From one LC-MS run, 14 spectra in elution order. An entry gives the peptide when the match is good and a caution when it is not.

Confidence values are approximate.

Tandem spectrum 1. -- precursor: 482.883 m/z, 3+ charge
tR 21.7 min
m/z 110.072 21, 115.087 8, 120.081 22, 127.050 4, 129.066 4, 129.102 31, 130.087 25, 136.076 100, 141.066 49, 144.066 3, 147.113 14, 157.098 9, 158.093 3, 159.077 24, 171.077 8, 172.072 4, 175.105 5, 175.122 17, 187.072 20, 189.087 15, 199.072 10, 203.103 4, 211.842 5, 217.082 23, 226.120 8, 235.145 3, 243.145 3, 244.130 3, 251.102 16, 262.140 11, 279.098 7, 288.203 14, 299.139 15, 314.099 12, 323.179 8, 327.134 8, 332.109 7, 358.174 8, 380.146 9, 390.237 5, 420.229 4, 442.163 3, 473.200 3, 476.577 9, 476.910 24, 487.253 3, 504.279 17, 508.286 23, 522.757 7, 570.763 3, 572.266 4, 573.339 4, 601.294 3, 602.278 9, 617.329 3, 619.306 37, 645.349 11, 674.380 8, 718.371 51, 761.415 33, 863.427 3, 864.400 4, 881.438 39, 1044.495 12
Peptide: ADTDYYVN[Deamidated]NKDK
Estimated confidence: firm, 98%
Close rivals: -
Modifications: deamidation on N8 | Backbone bonds with an ion: 9 of 11 | Protein match: Phage-related cell wall hydrolase (Endolysin) (CD630_18980, Q187L1) | Residues the ladder does not order: A1-D2, T3-D4
Assigned peaks: y1+ = 147.113 | y2+ = 262.140 | y3+ = 390.237 | y4+ = 504.279 | y5+ = 619.306 | y6+ = 718.371 | y7+ = 881.438 | y8+ = 1044.495 | y8++ = 522.757 | b2+ = 187.072 | y1-H2O+ = 129.102 | y1-NH3+ = 130.087 | y2-H2O+ = 244.130 | y4-NH3+ = 487.253 | y5-H2O+ = 601.294 | y5-NH3+ = 602.278 | y7-H2O+ = 863.427 | y7-NH3+ = 864.400 | a2+ = 159.077 | int DT-CO = 189.087 | int DT-H2O = 199.072 | int DT = 217.082 | int NK = 243.145 | int DY-CO = 251.102 | int DY = 279.098 | int YY-CO = 299.139 | int DTD-H2O = 314.099 | int YY = 327.134 | int DTD = 332.109 | int N[Deamidated]NK = 358.174 | int TDY = 380.146 | int DYY = 442.163 | int N[Deamidated]NKD = 473.200 | imm(Y) = 136.076

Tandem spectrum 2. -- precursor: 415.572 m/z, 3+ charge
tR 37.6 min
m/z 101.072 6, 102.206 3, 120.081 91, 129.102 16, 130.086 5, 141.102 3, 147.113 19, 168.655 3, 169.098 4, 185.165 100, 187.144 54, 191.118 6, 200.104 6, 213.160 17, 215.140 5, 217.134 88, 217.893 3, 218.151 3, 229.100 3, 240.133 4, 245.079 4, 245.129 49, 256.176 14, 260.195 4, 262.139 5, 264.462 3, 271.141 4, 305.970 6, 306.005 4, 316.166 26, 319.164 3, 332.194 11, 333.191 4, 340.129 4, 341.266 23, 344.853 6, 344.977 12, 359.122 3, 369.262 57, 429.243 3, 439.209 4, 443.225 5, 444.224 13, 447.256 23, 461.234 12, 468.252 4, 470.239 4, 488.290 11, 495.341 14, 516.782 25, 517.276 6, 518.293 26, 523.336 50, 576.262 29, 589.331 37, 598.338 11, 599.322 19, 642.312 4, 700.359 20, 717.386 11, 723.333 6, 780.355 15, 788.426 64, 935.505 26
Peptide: LVPFAQAAK[Carbamidomethyl]DK
Estimated confidence: fair, 70%
Close rivals: -
Assigned peaks: y1+ = 147.113 | y2+ = 262.139 | y3+ = 447.256 | y4+ = 518.293 | y5+ = 589.331 | y6+ = 717.386 | y7+ = 788.426 | y8++ = 468.252 | y9++ = 516.782 | y9+++ = 344.853 | b2+ = 213.160 | y1-H2O+ = 129.102 | y1-NH3+ = 130.086 | y3-H2O+ = 429.243 | y6-NH3+ = 700.359 | a2+ = 185.165 | int AQ = 200.104 | int PF-CO = 217.134 | int PF = 245.129 | int AQA = 271.141 | int PFA = 316.166 | int AAK[Carbamidomethyl]D = 443.225 | int PFAQ = 444.224 | imm(Q) = 101.072 | imm(F) = 120.081

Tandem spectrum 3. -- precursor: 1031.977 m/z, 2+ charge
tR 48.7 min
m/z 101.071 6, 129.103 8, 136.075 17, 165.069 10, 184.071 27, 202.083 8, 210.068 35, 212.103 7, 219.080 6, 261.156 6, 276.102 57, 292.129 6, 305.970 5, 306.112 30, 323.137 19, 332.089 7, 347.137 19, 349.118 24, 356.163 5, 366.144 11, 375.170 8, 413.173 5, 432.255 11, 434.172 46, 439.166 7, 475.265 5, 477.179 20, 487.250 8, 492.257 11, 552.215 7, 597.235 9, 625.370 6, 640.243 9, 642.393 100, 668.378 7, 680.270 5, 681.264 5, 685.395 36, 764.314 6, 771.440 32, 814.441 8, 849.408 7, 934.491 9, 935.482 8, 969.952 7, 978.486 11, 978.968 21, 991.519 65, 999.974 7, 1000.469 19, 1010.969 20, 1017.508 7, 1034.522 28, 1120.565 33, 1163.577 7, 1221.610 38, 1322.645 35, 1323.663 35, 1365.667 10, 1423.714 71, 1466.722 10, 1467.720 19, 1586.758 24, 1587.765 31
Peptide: [Carbamyl]-SAM[Oxidation]QYTTTEGYEPLREK
Estimated confidence: fair, 80%
Close rivals: -
Assigned peaks: y3+ = 432.255 | y5+ = 642.393 | y6+ = 771.440 | y7+ = 934.491 | y8+ = 991.519 | y9+ = 1120.565 | y10+ = 1221.610 | y11+ = 1322.645 | y12+ = 1423.714 | y13+ = 1586.758 | b2+ = 202.083 | b3+ = 349.118 | b4+ = 477.179 | b5+ = 640.243 | y1-H2O+ = 129.103 | y5-NH3+ = 625.370 | y8-H2O++ = 487.250 | y14-NH3++ = 849.408 | b2-H2O+ = 184.071 | parent-CH4SO++ = 999.974 | int AM[Oxidation] = 219.080 | int M[Oxidation]Q = 276.102 | int QY = 292.129 | int AM[Oxidation]Q = 347.137 | int M[Oxidation]QY = 439.166 | imm(Q) = 101.071 | imm(Y) = 136.075 | y13+ 13C = 1587.765

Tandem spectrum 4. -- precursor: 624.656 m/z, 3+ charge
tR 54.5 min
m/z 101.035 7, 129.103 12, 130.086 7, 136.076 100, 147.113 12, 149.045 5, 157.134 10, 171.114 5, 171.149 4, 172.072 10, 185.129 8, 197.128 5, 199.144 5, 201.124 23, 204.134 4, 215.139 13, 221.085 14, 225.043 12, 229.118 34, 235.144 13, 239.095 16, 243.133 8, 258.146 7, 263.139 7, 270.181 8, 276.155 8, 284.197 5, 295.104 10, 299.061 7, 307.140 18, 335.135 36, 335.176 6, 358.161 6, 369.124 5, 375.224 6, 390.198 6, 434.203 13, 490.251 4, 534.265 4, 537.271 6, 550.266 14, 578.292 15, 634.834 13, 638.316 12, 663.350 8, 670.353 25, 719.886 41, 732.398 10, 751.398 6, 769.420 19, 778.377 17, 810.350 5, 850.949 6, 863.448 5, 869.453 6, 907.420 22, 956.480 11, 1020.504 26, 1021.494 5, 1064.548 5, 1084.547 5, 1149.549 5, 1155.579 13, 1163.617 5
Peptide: [Carbamyl]-GAYVVAIAQSHNKDVEK
Estimated confidence: good, 85%
Close rivals: -
Modifications: carbamylation on the N-terminus | Backbone bonds with an ion: 14 of 16 | Protein match: Glutamine--fructose-6-phosphate aminotransferase [isomerizing] (glmS, Q18CK9) | Residues the ladder does not order: H11-K13
Assigned peaks: y1+ = 147.113 | y2+ = 276.155 | y3+ = 375.224 | y4+ = 490.251 | y7+ = 869.453 | y8+ = 956.480 | y9+ = 1084.547 | y10+ = 1155.579 | y10++ = 578.292 | y11++ = 634.834 | y12++ = 670.353 | y13++ = 719.886 | y14++ = 769.420 | y15++ = 850.949 | b1+ = 101.035 | b2+ = 172.072 | b3+ = 335.135 | b4+ = 434.203 | y1-H2O+ = 129.103 | y1-NH3+ = 130.086 | y2-H2O+ = 258.146 | y9-NH3++ = 534.265 | a3+ = 307.140 | int AI-CO = 157.134 | int VA = 171.114 | int VV-CO = 171.149 | int AI = 185.129 | int VV = 199.144 | int VE-CO = 201.124 | int VE = 229.118 | int YV-CO = 235.144 | int YV = 263.139 | int VVA = 270.181 | int VAI = 284.197 | imm(Y) = 136.076

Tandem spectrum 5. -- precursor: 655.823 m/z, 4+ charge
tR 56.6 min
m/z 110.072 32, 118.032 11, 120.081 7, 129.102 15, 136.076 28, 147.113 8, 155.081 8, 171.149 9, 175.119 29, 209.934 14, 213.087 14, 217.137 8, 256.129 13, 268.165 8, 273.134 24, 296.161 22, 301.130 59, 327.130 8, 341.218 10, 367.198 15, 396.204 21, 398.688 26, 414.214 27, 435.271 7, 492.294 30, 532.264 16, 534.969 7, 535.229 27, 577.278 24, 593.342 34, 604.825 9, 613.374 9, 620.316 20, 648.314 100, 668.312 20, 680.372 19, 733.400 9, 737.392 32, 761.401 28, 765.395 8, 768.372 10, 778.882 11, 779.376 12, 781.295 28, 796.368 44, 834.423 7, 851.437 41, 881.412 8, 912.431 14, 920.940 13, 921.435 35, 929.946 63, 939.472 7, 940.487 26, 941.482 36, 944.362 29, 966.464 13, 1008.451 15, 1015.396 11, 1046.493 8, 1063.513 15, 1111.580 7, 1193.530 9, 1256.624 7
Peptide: HYIYAIPGNRNEQPDNGSTGFLR with an M+1 precursor
Estimated confidence: firm, 99%
Close rivals: -
Modifications: none | Backbone bonds with an ion: 15 of 22 | Protein match: Transmembrane protein (CD630_35220, Q181C2) | Residues the ladder does not order: H1-Y2, G8-Q13, F21-L22
Assigned peaks: y1+ = 175.119 | y3+ = 435.271 | y4+ = 492.294 | y5+ = 593.342 | y6+ = 680.372 | y7+ = 737.392 | y8+ = 851.437 | y9+ = 966.464 | y10+ = 1063.513 | y10++ = 532.264 | y16++ = 881.412 | y17++ = 929.946 | b2+ = 301.130 | b3+ = 414.214 | b4+ = 577.278 | b5+ = 648.314 | b6+ = 761.401 | b13++ = 778.882 | y10-NH3+ = 1046.493 | y17-H2O++ = 920.940 | y17-NH3++ = 921.435 | b3-H2O+ = 396.204 | a2+ = 273.134 | a5+ = 620.316 | a6+ = 733.400 | int PG = 155.081 | int PD = 213.087 | int IPG = 268.165 | int PDN = 327.130 | int PGNRNE = 668.312 | imm(H) = 110.072 | imm(F) = 120.081 | imm(Y) = 136.076

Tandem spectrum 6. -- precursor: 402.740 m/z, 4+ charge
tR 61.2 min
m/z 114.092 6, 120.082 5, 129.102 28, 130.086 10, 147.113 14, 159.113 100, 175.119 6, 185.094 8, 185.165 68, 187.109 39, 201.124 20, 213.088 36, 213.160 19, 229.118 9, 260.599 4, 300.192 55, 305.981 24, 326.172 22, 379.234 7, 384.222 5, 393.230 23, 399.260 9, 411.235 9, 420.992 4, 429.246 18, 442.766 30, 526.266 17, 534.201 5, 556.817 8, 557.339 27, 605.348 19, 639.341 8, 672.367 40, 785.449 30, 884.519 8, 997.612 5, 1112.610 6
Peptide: SVLVPDLVLDKD[Dehydrated]GKK
Estimated confidence: good, 85%
Close rivals: -
Modifications: dehydration on D12 | Backbone bonds with an ion: 11 of 14 | Protein match: Isoleucine--tRNA ligase (ileS, Q182V2) | Residues the ladder does not order: S1-V2, D12-K14
Assigned peaks: y1+ = 147.113 | y4+ = 429.246 | y5+ = 557.339 | y6+ = 672.367 | y7+ = 785.449 | y7++ = 393.230 | y8+ = 884.519 | y8++ = 442.766 | y9+ = 997.612 | y10++ = 556.817 | y11++ = 605.348 | b2+ = 187.109 | b3+ = 300.192 | b4+ = 399.260 | y1-H2O+ = 129.102 | y1-NH3+ = 130.086 | y4-H2O+ = 411.235 | y7-H2O++ = 384.222 | a2+ = 159.113 | int PD-CO = 185.094 | int VL-CO = 185.165 | int DL-CO = 201.124 | int PD = 213.088 | int VL = 213.160 | int DL = 229.118 | int PDL = 326.172

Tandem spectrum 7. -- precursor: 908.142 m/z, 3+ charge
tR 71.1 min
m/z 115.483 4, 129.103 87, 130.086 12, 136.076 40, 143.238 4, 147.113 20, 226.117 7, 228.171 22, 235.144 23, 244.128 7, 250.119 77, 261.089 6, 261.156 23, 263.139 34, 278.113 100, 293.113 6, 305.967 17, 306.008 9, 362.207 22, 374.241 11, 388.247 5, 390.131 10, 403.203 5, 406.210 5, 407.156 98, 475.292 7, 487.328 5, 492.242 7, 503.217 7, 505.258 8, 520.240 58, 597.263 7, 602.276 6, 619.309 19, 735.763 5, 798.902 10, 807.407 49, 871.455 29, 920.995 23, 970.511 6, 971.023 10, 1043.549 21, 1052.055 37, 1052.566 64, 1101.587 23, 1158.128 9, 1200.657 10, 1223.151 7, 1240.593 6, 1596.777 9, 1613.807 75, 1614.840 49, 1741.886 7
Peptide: NYELVYVVKPNSDEEVREAILNK with an M+1 precursor
Estimated confidence: firm, 99%
Close rivals: -
Modifications: none | Backbone bonds with an ion: 13 of 22 | Protein match: Small ribosomal subunit protein bS6 (rpsF, Q181R5) | Residues the ladder does not order: N1-Y2, P10-D13, E14-A19
Assigned peaks: y1+ = 147.113 | y2+ = 261.156 | y3+ = 374.241 | y4+ = 487.328 | y10+ = 1200.657 | y14+ = 1613.807 | y14++ = 807.407 | y15+ = 1741.886 | y15++ = 871.455 | y16++ = 920.995 | y17++ = 970.511 | y18++ = 1052.055 | y19++ = 1101.587 | y20++ = 1158.128 | b2+ = 278.113 | b3+ = 407.156 | b4+ = 520.240 | b5+ = 619.309 | y1-H2O+ = 129.103 | y1-NH3+ = 130.086 | y2-NH3+ = 244.128 | y14-NH3+ = 1596.777 | y14-NH3++ = 798.902 | y18-NH3++ = 1043.549 | b2-NH3+ = 261.089 | b3-NH3+ = 390.131 | b4-NH3+ = 503.217 | b5-NH3+ = 602.276 | a2+ = 250.119 | a4+ = 492.242 | int VK = 228.171 | int VY-CO = 235.144 | int VY = 263.139 | int YE = 293.113 | int VYV = 362.207 | int LVYV = 475.292 | imm(Y) = 136.076 | y18++ 13C = 1052.566

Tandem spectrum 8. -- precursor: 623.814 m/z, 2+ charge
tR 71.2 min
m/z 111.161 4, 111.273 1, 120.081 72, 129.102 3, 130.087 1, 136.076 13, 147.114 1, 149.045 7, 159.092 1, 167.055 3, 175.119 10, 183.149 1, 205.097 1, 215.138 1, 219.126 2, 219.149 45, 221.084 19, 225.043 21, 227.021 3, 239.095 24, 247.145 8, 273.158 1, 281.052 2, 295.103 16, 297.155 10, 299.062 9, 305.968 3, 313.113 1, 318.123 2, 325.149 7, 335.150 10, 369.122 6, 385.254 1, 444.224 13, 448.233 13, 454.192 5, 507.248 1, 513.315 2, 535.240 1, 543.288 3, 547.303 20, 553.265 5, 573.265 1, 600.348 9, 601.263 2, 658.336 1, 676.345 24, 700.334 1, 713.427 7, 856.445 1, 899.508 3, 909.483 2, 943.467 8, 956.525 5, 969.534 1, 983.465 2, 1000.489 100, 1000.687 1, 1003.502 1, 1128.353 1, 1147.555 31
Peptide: VFGN[Ammonia-loss]GLEVIC[Carbamidomethyl]R
Estimated confidence: fair, 70%
Close rivals: -
Assigned peaks: y1+ = 175.119 | y2+ = 335.150 | y3+ = 448.233 | y4+ = 547.303 | y5+ = 676.345 | y8+ = 943.467 | y9+ = 1000.489 | y10+ = 1147.555 | b2+ = 247.145 | b7+ = 700.334 | y2-NH3+ = 318.123 | y5-H2O+ = 658.336 | y9-NH3+ = 983.465 | a2+ = 219.149 | int FG = 205.097 | int GN[Ammonia-loss]GL = 325.149 | imm(F) = 120.081

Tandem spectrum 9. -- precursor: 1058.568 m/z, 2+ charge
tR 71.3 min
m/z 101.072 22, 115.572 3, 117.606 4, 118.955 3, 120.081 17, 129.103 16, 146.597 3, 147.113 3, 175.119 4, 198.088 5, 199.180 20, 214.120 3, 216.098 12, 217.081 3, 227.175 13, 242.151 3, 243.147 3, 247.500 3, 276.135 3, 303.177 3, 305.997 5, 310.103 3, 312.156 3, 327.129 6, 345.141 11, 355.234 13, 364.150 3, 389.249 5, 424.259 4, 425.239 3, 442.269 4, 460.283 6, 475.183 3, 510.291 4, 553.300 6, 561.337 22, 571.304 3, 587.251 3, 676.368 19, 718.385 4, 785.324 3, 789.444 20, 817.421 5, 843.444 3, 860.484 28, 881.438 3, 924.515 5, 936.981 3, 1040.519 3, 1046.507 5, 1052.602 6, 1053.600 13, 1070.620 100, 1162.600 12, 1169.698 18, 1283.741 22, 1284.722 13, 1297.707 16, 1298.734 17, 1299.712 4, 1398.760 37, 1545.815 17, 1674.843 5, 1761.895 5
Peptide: LLQSEFN[Deamidated]NVPIALDTANKK
Estimated confidence: fair, 65%
Close rivals: LLQSEFNN[Deamidated]VPIALDTANKK [speculative, 35%]
The doubt is over which residue is modified.
Protein match: Bifunctional carbon monoxide dehydrogenase/acetyl-CoA synthase, methyltransferase subunit (CD630_07270, Q189S6)
Assigned peaks (top candidate): y1+ = 147.113 | y3+ = 389.249 | y4+ = 460.283 | y5+ = 561.337 | y6+ = 676.368 | y7+ = 789.444 | y8+ = 860.484 | y10+ = 1070.620 | y11+ = 1169.698 | y12+ = 1283.741 | y13+ = 1398.760 | y14+ = 1545.815 | y15+ = 1674.843 | y16+ = 1761.895 | y16++ = 881.438 | b2+ = 227.175 | b3+ = 355.234 | b4+ = 442.269 | b5+ = 571.304 | b6+ = 718.385 | b9+ = 1046.507 | y1-H2O+ = 129.103 | y8-NH3+ = 843.444 | y10-H2O+ = 1052.602 | y10-NH3+ = 1053.600 | y17-NH3++ = 936.981 | b4-H2O+ = 424.259 | b4-NH3+ = 425.239 | b5-H2O+ = 553.300 | a2+ = 199.180 | int QS-H2O = 198.088 | int NV = 214.120 | int QS = 216.098 | int SE = 217.081 | int LQ = 242.151 | int NK = 243.147 | int QSE-H2O = 327.129 | int QSE = 345.141 | int SEF = 364.150 | int PIALD = 510.291 | imm(Q) = 101.072 | imm(F) = 120.081

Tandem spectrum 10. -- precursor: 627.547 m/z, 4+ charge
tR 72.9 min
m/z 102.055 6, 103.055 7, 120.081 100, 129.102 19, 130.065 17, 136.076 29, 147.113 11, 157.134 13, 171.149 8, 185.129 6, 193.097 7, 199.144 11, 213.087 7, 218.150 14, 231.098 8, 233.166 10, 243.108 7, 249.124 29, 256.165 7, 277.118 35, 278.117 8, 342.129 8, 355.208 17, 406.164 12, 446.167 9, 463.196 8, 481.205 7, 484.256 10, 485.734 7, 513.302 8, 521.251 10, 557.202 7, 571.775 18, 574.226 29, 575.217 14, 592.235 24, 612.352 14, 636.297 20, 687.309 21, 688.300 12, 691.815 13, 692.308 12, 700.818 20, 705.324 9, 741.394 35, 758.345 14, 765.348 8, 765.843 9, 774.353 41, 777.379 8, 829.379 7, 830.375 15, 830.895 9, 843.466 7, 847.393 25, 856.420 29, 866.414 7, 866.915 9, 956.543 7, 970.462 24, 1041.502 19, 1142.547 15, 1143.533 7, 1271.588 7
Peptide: EGYNQIAAIFEETANN[Deamidated]EKEHAK
Estimated confidence: good, 90%
Close rivals: EGYNQIAAIFEETAN[Deamidated]NEKEHAK [speculative, 5%]
The doubt is over which residue is modified.
Modifications: deamidation on N16 | Backbone bonds with an ion: 17 of 21 | Protein match: Rubrerythrin (rbr, Q18A24) | Residues the ladder does not order: E1-Q5
Assigned peaks (top candidate): y1+ = 147.113 | y2+ = 218.150 | y3+ = 355.208 | y4+ = 484.256 | y5+ = 612.352 | y6+ = 741.394 | y7+ = 856.420 | y8+ = 970.462 | y8++ = 485.734 | y9+ = 1041.502 | y9++ = 521.251 | y10+ = 1142.547 | y10++ = 571.775 | y11+ = 1271.588 | y11++ = 636.297 | y12++ = 700.818 | y13++ = 774.353 | y14++ = 830.895 | y15++ = 866.414 | b5+ = 592.235 | b6+ = 705.324 | b8+ = 847.393 | y1-H2O+ = 129.102 | y12-H2O++ = 691.815 | y12-NH3++ = 692.308 | y13-H2O++ = 765.348 | y13-NH3++ = 765.843 | b4-H2O+ = 446.167 | b5-H2O+ = 574.226 | b5-NH3+ = 575.217 | b6-H2O+ = 687.309 | b6-NH3+ = 688.300 | b7-H2O+ = 758.345 | b8-H2O+ = 829.379 | b8-NH3+ = 830.375 | a1+ = 102.055 | int IA-CO = 157.134 | int IA = 185.129 | int ET-H2O = 213.087 | int ET = 231.098 | int NQ = 243.108 | int FE-CO = 249.124 | int IAA = 256.165 | int FE = 277.118 | int FEE = 406.164 | int GYNQ = 463.196 | imm(F) = 120.081 | imm(Y) = 136.076 | y15++ 13C = 866.915

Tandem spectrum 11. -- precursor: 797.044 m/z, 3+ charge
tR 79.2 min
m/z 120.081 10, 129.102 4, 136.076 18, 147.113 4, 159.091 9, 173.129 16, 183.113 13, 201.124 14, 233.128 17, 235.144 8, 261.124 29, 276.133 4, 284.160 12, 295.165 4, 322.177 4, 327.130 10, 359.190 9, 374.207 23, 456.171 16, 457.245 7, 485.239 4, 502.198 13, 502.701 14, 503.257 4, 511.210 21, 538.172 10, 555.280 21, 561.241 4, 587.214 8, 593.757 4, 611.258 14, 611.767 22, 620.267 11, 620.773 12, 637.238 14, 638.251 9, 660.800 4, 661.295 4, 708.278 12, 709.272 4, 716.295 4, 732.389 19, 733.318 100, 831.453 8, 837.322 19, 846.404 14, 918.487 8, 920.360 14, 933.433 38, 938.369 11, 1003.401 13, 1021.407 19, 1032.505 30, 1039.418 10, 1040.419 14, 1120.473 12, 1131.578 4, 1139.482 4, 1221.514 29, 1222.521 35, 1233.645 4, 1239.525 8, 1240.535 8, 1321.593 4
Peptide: C[Carbamidomethyl]AADHVAETTVTVVSLPNDEMK with an M+2 precursor
Estimated confidence: good, 90%
Close rivals: -
Modifications: carbamidomethylation on C1 | Backbone bonds with an ion: 6 of 21 | Protein match: Ribonuclease Y (rny, Q18BJ3) | Residues the ladder does not order: C1-T12, P17-M21
Assigned peaks: y1+ = 147.113 | y6+ = 733.318 | y7+ = 846.404 | y8+ = 933.433 | y9+ = 1032.505 | y10+ = 1131.578 | y1-H2O+ = 129.102 | y2-NH3+ = 261.124 | y6-NH3+ = 716.295 | int PND = 327.130 | int PNDE = 456.171 | int PNDEM = 587.214

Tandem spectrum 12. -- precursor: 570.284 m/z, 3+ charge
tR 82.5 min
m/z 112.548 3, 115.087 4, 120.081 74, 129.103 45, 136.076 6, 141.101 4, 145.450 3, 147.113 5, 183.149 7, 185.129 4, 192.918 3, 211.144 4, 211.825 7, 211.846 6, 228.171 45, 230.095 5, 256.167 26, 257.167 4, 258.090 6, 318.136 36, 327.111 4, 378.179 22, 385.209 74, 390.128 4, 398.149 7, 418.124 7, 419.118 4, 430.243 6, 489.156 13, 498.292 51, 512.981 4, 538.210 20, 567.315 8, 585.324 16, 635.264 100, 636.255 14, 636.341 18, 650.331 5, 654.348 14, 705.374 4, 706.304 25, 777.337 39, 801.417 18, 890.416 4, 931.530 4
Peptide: [Carbamidomethyl]-VVELSSFIAAPC[Carbamidomethyl]C[Carbamidomethyl]AK
Estimated confidence: fair, 75%
Close rivals: -
Assigned peaks: y1+ = 147.113 | y3+ = 378.179 | y4+ = 538.210 | y5+ = 635.264 | y5++ = 318.136 | y6+ = 706.304 | y7+ = 777.337 | y8+ = 890.416 | b2+ = 256.167 | b3+ = 385.209 | b4+ = 498.292 | b5+ = 585.324 | b5-H2O+ = 567.315 | b6-H2O+ = 654.348 | b7-H2O+ = 801.417 | a1+ = 129.103 | a2+ = 228.171 | int IA = 185.129 | int PC[Carbamidomethyl]-CO = 230.095 | int PC[Carbamidomethyl] = 258.090 | int PC[Carbamidomethyl]C[Carbamidomethyl] = 418.124 | int APC[Carbamidomethyl]C[Carbamidomethyl] = 489.156 | imm(F) = 120.081

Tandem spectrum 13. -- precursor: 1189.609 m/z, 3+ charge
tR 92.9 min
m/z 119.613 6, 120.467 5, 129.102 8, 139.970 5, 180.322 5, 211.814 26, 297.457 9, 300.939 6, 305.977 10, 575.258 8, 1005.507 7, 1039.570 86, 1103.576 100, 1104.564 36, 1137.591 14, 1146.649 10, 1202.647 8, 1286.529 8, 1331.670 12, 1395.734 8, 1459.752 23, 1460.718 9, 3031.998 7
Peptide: VMTSSSSPGVALKQEGITYAVGAEVPC[Carbamidomethyl]VVLNVM[Oxidation]R with an M+1 precursor
Estimated confidence: tentative, 60%
Close rivals: -
Assigned peaks: y9+ = 1103.576 | y10+ = 1202.647 | y11+ = 1331.670 | y13+ = 1459.752 | y9-CH4SO+ = 1039.570 | y13-CH4SO+ = 1395.734 | b6-H2O+ = 575.258

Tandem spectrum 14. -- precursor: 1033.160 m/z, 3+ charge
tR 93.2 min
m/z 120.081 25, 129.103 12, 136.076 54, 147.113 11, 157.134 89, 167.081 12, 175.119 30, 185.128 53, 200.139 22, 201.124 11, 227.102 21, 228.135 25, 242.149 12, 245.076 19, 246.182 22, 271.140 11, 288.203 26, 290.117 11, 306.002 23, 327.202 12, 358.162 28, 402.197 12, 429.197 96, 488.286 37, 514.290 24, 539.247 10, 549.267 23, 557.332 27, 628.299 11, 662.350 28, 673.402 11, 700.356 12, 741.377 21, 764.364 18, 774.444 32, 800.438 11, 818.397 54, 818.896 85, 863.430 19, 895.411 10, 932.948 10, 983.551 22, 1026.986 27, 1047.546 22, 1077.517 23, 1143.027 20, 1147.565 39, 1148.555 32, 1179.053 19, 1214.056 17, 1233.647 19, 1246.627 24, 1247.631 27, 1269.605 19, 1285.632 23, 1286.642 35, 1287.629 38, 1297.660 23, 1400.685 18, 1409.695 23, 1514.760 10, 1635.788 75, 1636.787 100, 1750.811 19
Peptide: AIEDIQAAMTGMLDPEYVDEETGKAEIR with an M+2 precursor
Estimated confidence: good, 90%
Close rivals: -
Modifications: none | Backbone bonds with an ion: 13 of 27 | Protein match: Translation initiation factor IF-2 (infB, Q18BH4) | Residues the ladder does not order: A1-I2, E3-D4, I5-A7, A8-L13, P15-E16, D19-E21, G23-K24, A25-E26
Assigned peaks: y1+ = 175.119 | y2+ = 288.203 | y4+ = 488.286 | y6+ = 673.402 | y7+ = 774.444 | y10+ = 1147.565 | y11+ = 1246.627 | y12+ = 1409.695 | y14+ = 1635.788 | y14++ = 818.397 | y15+ = 1750.811 | b2+ = 185.128 | b4+ = 429.197 | b7+ = 741.377 | a2+ = 157.134 | int QAA = 271.140 | int MTG = 290.117 | int IED = 358.162 | imm(Y) = 136.076 | y14++ 13C = 818.896 | y11+ 13C = 1247.631 | y14+ 13C = 1636.787

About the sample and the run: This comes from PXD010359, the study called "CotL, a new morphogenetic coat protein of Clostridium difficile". Origin (species): Clostridioides difficile 630. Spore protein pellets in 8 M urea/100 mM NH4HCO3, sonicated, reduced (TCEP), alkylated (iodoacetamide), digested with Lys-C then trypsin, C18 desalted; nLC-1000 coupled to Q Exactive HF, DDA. Proteins were subjected to digestion with trypsin. How were the spectra acquired? On Q Exactive HF, using HCD.